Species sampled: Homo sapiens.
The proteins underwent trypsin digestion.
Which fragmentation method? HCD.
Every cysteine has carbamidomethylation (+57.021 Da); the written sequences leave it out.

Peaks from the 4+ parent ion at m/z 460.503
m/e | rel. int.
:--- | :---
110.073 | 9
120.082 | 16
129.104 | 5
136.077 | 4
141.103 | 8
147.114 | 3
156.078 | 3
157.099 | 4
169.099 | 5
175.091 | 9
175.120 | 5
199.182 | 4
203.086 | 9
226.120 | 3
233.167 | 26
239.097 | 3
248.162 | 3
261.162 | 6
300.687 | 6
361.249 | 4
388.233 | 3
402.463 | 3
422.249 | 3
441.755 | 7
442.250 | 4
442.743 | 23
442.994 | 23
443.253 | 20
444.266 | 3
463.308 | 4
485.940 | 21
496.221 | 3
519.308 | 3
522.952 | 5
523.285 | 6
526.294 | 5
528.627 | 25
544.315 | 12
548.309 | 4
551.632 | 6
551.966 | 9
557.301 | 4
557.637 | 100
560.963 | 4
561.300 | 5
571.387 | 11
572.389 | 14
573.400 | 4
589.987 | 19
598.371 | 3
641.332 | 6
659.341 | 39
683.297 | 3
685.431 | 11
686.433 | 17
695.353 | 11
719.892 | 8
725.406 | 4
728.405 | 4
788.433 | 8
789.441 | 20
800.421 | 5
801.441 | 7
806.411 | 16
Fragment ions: y1 (175.120) | y4 (388.233) | y6 (598.371) | y14^2+ (728.405) | y14^3+ (485.940) | y15^3+ (528.627) | y16^3+ (557.637) | y17^3+ (589.987) | y17^4+ (442.743) | b2 (169.099) | y10-NH3^2+ (519.308) | y14-NH3^2+ (719.892) | a2 (141.103) | y17^4+ isotope (442.994)
Best candidate: APSQGGTWGRRSPLAAAR (90%)
Molecular formula: C78H127N29O23
Share of listed intensity explained: 39%
Backbone bonds with an ion: 7 of 17
From protein: Killer cell lectin-like receptor subfamily G member 2 (KLRG2, A4D1S0)
Protein's organism: Homo sapiens
Neutral mass: 1837.983 Da